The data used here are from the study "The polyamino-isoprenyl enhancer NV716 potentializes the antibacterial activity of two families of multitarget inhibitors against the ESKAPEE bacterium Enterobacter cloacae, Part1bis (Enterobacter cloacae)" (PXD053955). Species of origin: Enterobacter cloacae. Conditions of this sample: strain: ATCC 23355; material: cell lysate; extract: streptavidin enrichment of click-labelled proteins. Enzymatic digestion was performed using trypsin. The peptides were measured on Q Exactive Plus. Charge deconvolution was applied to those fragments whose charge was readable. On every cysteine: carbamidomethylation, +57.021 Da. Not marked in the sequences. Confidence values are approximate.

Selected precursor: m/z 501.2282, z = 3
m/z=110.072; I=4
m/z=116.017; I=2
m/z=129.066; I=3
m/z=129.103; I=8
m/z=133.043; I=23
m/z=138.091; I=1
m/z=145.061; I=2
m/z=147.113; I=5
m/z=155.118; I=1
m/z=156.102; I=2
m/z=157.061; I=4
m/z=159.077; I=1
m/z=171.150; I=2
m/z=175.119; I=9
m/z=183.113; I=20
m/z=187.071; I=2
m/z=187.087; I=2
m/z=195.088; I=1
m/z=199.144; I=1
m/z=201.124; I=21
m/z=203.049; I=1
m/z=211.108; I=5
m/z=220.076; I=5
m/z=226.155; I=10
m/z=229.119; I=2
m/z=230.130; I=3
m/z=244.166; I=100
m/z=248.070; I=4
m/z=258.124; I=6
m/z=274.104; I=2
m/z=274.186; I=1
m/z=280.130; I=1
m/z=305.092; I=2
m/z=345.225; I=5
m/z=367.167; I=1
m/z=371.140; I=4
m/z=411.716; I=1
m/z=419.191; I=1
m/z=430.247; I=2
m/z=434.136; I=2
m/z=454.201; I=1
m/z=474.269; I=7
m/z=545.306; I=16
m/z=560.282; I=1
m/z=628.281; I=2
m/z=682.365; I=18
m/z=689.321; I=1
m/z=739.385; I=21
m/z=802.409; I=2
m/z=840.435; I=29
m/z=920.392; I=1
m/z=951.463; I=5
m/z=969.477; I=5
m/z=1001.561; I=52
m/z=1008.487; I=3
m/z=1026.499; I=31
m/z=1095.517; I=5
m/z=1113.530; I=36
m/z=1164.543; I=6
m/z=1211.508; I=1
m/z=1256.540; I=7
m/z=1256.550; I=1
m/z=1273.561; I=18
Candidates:
#1 EVCSGETGHAEAVR (near certain, 99%)
Modifications: only the fixed ones
Molecular formula: C59H96N20O24S
Monoisotopic mass: 1500.6627 Da
Mass error: +0.0 ppm
Intensity explained: 55%
Protein's organism: Enterobacter cloacae
Neutral mass: 1500.663 Da
Stretches of unproven order: E1-V2
Annotated peaks: 110.07 H immonium; 133.04 C(cam) immonium; 145.06 internal SG; 159.08 internal TG; 175.12 y1; 187.07 internal GE; 195.09 internal GH; 201.12 a2; 211.11 b2-H2O; 220.08 internal CS-CO; 229.12 b2; 248.07 internal CS; 274.10 internal SGE; 274.19 y2; 305.09 internal CSG; 345.23 y3; 371.14 b3-H2O; 411.72 y8-H2O++; 434.14 internal CSGE; 474.27 y4; 545.31 y5; 628.28 y12-H2O++; 682.37 y6; 739.39 y7; 840.44 y8; 951.46 y9-H2O; 969.48 y9; 1008.49 y10-H2O; 1026.50 y10; 1095.52 y11-H2O; 1113.53 y11; 1256.54 y12-NH3; 1273.56 y12